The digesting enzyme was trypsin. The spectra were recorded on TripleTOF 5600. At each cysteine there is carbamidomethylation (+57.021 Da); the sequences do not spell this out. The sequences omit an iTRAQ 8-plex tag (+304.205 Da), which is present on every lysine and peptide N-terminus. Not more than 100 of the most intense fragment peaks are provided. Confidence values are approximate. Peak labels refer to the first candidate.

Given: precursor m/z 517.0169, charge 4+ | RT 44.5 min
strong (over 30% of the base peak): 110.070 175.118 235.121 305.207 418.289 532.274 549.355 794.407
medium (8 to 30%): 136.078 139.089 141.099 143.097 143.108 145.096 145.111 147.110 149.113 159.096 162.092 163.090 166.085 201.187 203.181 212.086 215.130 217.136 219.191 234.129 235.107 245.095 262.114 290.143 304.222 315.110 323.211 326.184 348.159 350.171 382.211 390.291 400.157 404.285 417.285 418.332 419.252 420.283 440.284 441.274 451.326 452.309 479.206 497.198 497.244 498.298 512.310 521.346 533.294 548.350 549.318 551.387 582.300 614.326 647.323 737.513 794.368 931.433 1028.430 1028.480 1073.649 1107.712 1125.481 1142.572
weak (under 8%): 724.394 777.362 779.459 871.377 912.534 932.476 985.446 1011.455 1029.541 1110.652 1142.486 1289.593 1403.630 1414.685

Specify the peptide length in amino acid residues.
14 residues long.

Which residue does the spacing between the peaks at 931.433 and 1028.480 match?
They sit 97.047 apart, and that matches proline (P) (residue mass 97.053).

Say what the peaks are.
immonium H: 110.070
y1+: 175.118
y2+: 290.143
b1+: 418.289
a2+: 521.346
y4+: 532.274
y6+: 794.368
y7+: 931.433
y8-NH3+: 1011.455
y8+: 1028.480
y9-NH3+: 1125.481
y10+: 1289.593
y11+: 1403.630

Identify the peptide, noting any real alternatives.
1. IMINFNPHFDLEDR (confidence 99%)

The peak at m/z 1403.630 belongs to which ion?
m/z 1403.630 is labelled y11+, which refers to the last 11 residues (NFNPHFDLEDR), charge 1+.

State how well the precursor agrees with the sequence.
m/z (calc) = 517.0174; error = -1.0 ppm.